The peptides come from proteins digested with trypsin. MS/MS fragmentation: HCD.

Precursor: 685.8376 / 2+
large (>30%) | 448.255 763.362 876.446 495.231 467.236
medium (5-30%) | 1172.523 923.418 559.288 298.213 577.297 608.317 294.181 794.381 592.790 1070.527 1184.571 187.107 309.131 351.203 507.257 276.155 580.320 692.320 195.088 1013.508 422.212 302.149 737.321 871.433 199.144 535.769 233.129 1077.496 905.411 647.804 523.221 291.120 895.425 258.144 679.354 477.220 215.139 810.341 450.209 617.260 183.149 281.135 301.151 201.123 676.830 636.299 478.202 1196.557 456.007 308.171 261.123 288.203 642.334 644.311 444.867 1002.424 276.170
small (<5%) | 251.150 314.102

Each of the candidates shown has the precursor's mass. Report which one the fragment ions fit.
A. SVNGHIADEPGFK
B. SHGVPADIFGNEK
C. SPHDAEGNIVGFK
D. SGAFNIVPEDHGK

Candidate A.

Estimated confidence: very strong, 99%
Assignments:
b2: 187.107
internal-GH: 195.088
internal-HI: 251.150
y2-H2O: 276.170
y2: 294.181
b3: 301.151
internal-PGF: 302.149
internal-GHI: 308.171
internal-NGH: 309.131
y3: 351.203
internal-NGHI: 422.212
y4: 448.255
a5: 467.236
b5-H2O: 477.220
b5-NH3: 478.202
b5: 495.231
y9++: 507.257
y10++: 535.769
y5-H2O: 559.288
y5: 577.297
a6: 580.320
y11++: 592.790
b6: 608.317
parent-H2O++: 676.830
b7: 679.354
y6: 692.320
y7: 763.362
b8: 794.381
y8: 876.446
a9: 895.425
b9-H2O: 905.411
b9: 923.418
y9: 1013.508
y10: 1070.527
b11: 1077.496
y11: 1184.571